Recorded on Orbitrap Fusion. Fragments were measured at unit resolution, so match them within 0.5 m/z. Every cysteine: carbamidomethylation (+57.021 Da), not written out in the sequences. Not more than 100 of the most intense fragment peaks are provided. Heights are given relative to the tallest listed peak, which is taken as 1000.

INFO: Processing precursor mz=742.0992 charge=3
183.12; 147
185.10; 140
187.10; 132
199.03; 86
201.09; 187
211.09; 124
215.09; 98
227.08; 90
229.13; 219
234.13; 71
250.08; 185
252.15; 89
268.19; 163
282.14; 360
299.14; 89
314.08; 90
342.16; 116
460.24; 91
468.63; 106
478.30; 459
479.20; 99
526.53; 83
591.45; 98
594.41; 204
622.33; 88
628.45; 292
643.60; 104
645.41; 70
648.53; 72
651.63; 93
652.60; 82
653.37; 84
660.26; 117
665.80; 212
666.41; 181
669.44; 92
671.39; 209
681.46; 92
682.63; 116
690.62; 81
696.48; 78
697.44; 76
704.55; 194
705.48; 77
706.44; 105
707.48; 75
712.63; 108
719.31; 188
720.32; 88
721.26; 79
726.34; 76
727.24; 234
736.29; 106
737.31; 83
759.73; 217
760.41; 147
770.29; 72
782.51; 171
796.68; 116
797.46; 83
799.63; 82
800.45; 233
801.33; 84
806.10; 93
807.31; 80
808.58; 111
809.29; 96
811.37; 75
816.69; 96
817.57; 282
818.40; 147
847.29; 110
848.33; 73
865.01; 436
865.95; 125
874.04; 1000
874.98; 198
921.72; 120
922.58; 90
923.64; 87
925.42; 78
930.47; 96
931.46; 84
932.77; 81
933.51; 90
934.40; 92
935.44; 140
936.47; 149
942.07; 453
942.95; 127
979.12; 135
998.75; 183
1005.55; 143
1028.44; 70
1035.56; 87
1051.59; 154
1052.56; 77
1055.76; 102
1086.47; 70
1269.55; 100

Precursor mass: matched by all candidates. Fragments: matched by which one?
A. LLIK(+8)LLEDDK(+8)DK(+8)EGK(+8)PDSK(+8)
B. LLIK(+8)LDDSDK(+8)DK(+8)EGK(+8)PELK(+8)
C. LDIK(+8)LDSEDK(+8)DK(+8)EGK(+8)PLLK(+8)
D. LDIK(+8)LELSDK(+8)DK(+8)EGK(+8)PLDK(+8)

The answer is LDIK(+8)LDSEDK(+8)DK(+8)EGK(+8)PLLK(+8), option C. Per candidate, the matched b and y ions number 9 for A, 14 for B, 25 for C and 15 for D.

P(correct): 0.99
Ions assigned: b15²⁺ or y15²⁺ at 874.04 | y4 or b4 at 478.30 | y16²⁺ at 942.07 | b15-H2O²⁺ or y15-H2O²⁺ at 865.01 | y14²⁺ at 817.57 | y7 at 800.45 | b2 at 229.13 | y6 at 671.39 | y10²⁺ at 594.41 | a2 at 201.09 | y17²⁺ at 998.75 | y2 at 268.19 | y9 at 1051.59 | y8 at 936.47 | y13²⁺ at 760.41 | b17²⁺ at 979.12 | b2-H2O at 211.09 | b3 at 342.16 | prec-H2O³⁺ at 736.29 | b6 at 706.44 | b14²⁺ at 806.10 | b4-H2O or y4-H2O at 460.24 | b18²⁺ at 1035.56 | y6-H2O or b17³⁺ at 653.37 | y7 iso1 at 801.33 | y9²⁺ at 526.53 | y9 iso1 at 1052.56